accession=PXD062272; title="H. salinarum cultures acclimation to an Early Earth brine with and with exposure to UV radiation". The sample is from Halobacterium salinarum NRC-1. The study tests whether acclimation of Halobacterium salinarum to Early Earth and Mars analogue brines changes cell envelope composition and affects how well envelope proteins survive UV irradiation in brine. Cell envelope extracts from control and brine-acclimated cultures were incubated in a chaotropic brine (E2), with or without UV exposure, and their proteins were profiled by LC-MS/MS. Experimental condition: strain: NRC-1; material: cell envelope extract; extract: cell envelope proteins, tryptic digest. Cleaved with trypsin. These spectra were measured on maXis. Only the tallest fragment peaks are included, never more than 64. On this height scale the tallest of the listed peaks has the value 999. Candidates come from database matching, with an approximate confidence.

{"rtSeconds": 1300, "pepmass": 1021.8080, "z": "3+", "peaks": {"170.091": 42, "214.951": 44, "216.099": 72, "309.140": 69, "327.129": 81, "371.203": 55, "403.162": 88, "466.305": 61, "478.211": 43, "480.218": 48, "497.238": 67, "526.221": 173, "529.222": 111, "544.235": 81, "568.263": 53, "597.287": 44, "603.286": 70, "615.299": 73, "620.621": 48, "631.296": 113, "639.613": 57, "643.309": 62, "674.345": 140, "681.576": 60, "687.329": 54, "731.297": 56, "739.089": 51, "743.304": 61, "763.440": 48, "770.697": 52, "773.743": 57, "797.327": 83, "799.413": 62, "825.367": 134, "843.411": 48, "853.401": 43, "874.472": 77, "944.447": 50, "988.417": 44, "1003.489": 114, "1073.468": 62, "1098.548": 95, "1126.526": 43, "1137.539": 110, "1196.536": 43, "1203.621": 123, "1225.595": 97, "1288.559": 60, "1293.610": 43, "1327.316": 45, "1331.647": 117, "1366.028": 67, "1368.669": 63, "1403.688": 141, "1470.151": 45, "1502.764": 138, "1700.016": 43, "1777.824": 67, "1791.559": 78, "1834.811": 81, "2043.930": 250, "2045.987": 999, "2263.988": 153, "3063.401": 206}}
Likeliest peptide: DTADLVALAEETGC(cam)ETAELDVTKPAQC(cam)R
Estimated probability: 60%
Not ruled out: none in contention
Observed mass: 3062.402 Da
Ions assigned: y5 = 631.296, y15 = 1777.824, y16 = 1834.811, b6 = 615.299, b8 = 799.413, y7-NH3 = 843.411, b6-H2O = 597.287, prec = 3063.401